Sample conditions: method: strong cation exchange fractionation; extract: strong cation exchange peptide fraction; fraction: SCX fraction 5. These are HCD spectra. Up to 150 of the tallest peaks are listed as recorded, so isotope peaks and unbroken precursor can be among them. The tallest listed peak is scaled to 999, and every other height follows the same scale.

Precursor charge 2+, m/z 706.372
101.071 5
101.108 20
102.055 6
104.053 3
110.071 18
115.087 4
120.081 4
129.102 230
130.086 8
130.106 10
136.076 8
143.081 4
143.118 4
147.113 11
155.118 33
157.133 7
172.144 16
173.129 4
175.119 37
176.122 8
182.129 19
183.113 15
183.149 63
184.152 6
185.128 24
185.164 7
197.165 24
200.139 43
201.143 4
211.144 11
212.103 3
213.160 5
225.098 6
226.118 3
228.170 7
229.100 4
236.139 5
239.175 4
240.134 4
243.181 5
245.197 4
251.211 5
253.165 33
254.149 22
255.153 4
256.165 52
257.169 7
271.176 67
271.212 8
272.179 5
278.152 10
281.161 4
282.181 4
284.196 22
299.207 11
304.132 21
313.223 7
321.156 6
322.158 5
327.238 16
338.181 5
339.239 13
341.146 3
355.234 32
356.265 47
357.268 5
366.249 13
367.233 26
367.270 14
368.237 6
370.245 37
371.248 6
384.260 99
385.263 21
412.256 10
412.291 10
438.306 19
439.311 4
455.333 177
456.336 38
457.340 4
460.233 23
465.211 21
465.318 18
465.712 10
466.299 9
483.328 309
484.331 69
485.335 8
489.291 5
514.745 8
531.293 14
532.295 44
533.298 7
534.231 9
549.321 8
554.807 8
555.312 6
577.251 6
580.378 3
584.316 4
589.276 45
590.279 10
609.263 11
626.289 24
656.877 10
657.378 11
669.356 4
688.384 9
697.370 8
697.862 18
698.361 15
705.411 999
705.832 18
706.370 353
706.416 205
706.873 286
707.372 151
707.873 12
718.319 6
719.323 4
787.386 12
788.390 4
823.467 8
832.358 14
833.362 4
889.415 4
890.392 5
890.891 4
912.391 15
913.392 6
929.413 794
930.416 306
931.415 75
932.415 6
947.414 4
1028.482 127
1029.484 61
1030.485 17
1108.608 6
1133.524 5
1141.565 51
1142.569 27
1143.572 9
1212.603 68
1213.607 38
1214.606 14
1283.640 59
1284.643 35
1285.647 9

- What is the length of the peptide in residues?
  The peptide has 13 residues.

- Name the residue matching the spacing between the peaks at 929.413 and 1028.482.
  Subtraction gives 99.069, which matches the residue mass of valine (V) (99.068).

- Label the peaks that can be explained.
  304.132  y(3) +PMG
460.233  y(4) +R
589.276  y(5) +E
718.319  y(6) +E
832.358  y(7) +N
929.413  y(8) +P
465.211  y(8)++
1028.482  y(9) +V
514.745  y(9)++
1141.565  y(10) +L
1212.603  y(11) +A
1283.640  y(12) +A
200.139  b(2) +KA
271.176  b(3) +A
384.260  b(4) +L
483.328  b(5) +V
580.378  b(6) +P
823.467  b(8) +NE
1108.608  b(10) +ER
554.807  b(10)++
912.391  y(8)-NH3
182.129  b(2)-H2O
183.113  b(2)-NH3
253.165  b(3)-H2O
254.149  b(3)-NH3
366.249  b(4)-H2O
367.233  b(4)-NH3
465.318  b(5)-H2O
466.299  b(5)-NH3
282.181  b(6)-NH3++
101.108  a(1)
172.144  a(2)
243.181  a(3)
356.265  a(4)
455.333  a(5)
697.370  parent-H2O++
697.862  parent-NH3++
706.370  parent++
115.087  int AA-CO
143.081  int AA
157.133  int AL-CO
185.128  int AL
185.164  int LV-CO
212.103  int PN
213.160  int LV
229.100  int PM
256.165  int AAL
284.196  int ALV
341.146  int PNE
355.234  int AALV
626.289  int PNEER
102.055  Imm-E
104.053  Imm-M
201.143  b(2) 13C
255.153  b(3)-NH3 13C
257.169  int AAL 13C
272.179  b(3) 13C
357.268  a(4) 13C
368.237  b(4)-NH3 13C
385.263  b(4) 13C
456.336  a(5) 13C
457.340  a(5) 13C2
465.712  y(8)++ 13C
484.331  b(5) 13C
485.335  b(5) 13C2
555.312  b(10)++ 13C
590.279  y(5) 13C
698.361  parent-NH3++ 13C
706.873  parent++ 13C
707.372  parent++ 13C2
707.873  parent++ 13C3
719.323  y(6) 13C
833.362  y(7) 13C
913.392  y(8)-NH3 13C
930.416  y(8) 13C
931.415  y(8) 13C2
932.415  y(8) 13C3
1029.484  y(9) 13C
1030.485  y(9) 13C2
1142.569  y(10) 13C
1143.572  y(10) 13C2
1213.607  y(11) 13C
1214.606  y(11) 13C2
1284.643  y(12) 13C
1285.647  y(12) 13C2

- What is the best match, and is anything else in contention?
  #1 KAALVPNEERPMG	0.99

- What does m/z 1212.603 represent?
  The ion y(11) accounts for m/z 1212.603: the last 11 residues (ALVPNEERPMG), charge 1+.